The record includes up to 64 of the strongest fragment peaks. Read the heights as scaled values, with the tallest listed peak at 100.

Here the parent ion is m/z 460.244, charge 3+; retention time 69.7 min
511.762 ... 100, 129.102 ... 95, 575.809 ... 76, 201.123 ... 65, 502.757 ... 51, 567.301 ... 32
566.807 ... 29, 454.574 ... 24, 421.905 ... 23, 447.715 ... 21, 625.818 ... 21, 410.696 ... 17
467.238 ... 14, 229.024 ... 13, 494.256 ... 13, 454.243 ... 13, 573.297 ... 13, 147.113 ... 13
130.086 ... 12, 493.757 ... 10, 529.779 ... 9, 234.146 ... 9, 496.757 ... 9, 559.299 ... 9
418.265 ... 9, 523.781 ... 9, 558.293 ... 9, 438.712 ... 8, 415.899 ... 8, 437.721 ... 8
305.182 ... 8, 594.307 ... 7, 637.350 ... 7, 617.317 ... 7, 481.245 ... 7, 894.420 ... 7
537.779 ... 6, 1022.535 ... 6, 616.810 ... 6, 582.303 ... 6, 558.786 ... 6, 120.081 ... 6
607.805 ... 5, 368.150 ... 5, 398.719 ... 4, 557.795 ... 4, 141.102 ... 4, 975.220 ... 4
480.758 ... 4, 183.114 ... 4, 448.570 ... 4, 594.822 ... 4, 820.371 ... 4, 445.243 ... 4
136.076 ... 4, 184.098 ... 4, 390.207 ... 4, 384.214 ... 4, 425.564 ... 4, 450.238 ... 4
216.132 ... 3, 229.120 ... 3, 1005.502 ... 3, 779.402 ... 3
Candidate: DLKPENLLLASK with a calcium ion in place of two protons (+37.947 Da) (unlocalised)
Probability: 90%
Observed mass: 1377.710 Da
Assigned peaks: 511.762 = y9++, 129.102 = y1-H2O+, 575.809 = y10++, 201.123 = a2+, 502.757 = y9-H2O++, 567.301 = y10-NH3++, 566.807 = y10-H2O++, 454.574 = precursor-NH3+++, 421.905 = y11+++, 454.243 = precursor-H2O+++, 573.297 = b10++, 147.113 = y1+, 130.086 = y1-NH3+, 234.146 = y2+, 418.265 = y4+, 305.182 = y3+, 617.317 = b11++ isotope, 481.245 = b8++, 537.779 = b9++, 616.810 = b11++, 607.805 = b11-H2O++, 368.150 = b6++, 216.132 = y2-H2O+, 229.120 = b2+, 1005.502 = y9-NH3+

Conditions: This sample is of Homo sapiens origin. Conditions of this sample: material: frontal cortex; clinical group: Alzheimer's disease. The proteins underwent trypsin digestion. Acquisition: HCD on Orbitrap Eclipse.